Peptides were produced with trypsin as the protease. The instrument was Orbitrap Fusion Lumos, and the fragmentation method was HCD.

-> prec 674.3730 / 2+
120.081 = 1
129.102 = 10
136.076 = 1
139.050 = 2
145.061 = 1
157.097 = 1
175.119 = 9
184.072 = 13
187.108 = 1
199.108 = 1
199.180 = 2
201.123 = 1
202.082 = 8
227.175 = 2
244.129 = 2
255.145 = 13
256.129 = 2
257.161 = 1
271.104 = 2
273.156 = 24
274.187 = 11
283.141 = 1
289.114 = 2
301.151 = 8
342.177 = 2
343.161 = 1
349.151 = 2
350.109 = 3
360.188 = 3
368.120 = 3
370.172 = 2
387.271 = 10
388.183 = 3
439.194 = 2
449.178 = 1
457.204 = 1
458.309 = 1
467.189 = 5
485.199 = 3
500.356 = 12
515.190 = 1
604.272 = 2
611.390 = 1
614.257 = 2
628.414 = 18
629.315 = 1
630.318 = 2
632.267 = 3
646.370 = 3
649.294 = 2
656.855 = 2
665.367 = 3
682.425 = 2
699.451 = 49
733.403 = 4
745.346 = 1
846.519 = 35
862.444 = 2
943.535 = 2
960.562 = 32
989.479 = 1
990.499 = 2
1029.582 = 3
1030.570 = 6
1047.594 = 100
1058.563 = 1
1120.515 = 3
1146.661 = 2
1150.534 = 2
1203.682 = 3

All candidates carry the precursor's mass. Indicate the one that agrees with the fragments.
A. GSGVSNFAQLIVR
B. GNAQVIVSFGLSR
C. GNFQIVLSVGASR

A - GSGVSNFAQLIVR.

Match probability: 99%
Ion assignments: 175.12 (y1+) | 274.19 (y2+) | 387.27 (y3+) | 500.36 (y4+) | 628.41 (y5+) | 699.45 (y6+) | 846.52 (y7+) | 960.56 (y8+) | 1047.59 (y9+) | 1146.66 (y10+) | 1203.68 (y11+) | 145.06 (b2+) | 202.08 (b3+) | 301.15 (b4+) | 388.18 (b5+) | 649.29 (b7+) | 257.16 (y2-NH3+) | 611.39 (y5-NH3+) | 682.43 (y6-NH3+) | 943.54 (y8-NH3+) | 1029.58 (y9-H2O+) | 1030.57 (y9-NH3+) | 184.07 (b3-H2O+) | 283.14 (b4-H2O+) | 370.17 (b5-H2O+) | 485.20 (b6-NH3+) | 632.27 (b7-NH3+) | 273.16 (a4+) | 360.19 (a5+) | 665.37 (prec-H2O++) | 129.10 (internal-GV-CO) | 157.10 (internal-GV) | 187.11 (internal-VS) | 199.18 (internal-LI-CO) | 227.18 (internal-LI) | 244.13 (internal-SGV) | 349.15 (internal-SNF) | 120.08 (immonium F)